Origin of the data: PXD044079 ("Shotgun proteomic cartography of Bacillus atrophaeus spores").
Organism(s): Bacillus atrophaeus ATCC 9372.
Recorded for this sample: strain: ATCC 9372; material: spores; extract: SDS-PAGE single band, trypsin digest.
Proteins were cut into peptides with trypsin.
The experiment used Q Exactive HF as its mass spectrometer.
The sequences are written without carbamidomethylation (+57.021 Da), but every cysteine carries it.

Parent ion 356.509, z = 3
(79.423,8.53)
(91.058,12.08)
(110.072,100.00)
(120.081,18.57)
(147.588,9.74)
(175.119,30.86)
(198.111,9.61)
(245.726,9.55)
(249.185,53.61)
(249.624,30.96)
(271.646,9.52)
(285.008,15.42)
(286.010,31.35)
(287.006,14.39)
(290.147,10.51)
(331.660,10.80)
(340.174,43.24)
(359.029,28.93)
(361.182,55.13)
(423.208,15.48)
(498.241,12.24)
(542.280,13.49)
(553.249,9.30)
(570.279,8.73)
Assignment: HREFHADR (secure)
PTMs: none
Matched intensity: 56%
Bond coverage: 6 of 7
Species: Bacillus atrophaeus
Measured neutral mass: 1066.505 Da
Interpreted peaks: 175.119: y1+; 290.147: y2+; 361.182: y3+; 498.241: y4+; 249.624: y4++; 147.588: b2++; 423.208: b3+; 570.279: b4+; 553.249: b4-NH3+; 542.280: a4+; 110.072: immonium H; 120.081: immonium F